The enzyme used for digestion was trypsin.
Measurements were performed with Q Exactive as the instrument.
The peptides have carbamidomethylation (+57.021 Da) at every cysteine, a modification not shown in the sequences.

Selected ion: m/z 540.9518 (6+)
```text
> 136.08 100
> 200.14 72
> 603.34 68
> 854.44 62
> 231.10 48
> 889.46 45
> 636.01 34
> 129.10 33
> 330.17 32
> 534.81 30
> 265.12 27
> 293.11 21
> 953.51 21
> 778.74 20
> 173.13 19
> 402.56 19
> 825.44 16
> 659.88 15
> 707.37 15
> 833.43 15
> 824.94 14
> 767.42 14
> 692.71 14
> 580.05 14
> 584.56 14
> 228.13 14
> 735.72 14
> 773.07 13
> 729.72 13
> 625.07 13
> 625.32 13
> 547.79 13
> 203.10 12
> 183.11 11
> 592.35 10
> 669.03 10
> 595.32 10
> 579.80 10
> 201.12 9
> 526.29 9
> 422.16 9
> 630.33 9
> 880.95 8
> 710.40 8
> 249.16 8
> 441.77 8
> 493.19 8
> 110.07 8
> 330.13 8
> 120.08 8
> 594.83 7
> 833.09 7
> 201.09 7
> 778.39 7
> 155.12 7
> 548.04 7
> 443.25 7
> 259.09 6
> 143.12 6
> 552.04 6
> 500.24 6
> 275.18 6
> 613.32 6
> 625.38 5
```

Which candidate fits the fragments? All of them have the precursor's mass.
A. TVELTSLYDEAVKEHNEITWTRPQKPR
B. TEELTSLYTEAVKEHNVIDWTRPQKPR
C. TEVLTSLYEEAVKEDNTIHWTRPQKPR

Candidate C: TEVLTSLYEEAVKEDNTIHWTRPQKPR. Per candidate, the matched b and y ions number 8 for A, 4 for B and 20 for C.

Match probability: 0.99
Fragment ions:
imm(H)	110.07
imm(Y)	136.08
int SL-CO	173.13
int SL-H2O	183.11
int EA	201.09
int SL	201.12
a(2)	203.10
b(2)	231.10
int EE	259.09
int YE-CO	265.12
int YE	293.11
int EEA	330.13
b(3)	330.17
y(9)+++	402.56
int YEE	422.16
y(7)++	441.77
b(4)	443.25
int YEEA	493.19
b(5)-H2O	526.29
y(8)++	534.81
y(9)-NH3++	594.83
y(9)++	603.34
b(6)-H2O	613.32
y(5)	625.38
y(15)+++	636.01
y(10)++	659.88
y(16)+++	669.03
y(17)+++	692.71
y(11)++	710.40
y(18)+++	735.72
y(12)++	767.42
y(19)+++	778.74
y(13)++	824.94
y(13)++ isotope	825.44
y(20)+++	833.09
y(20)+++ isotope	833.43
y(14)-NH3++	880.95
y(14)++	889.46
y(15)++	953.51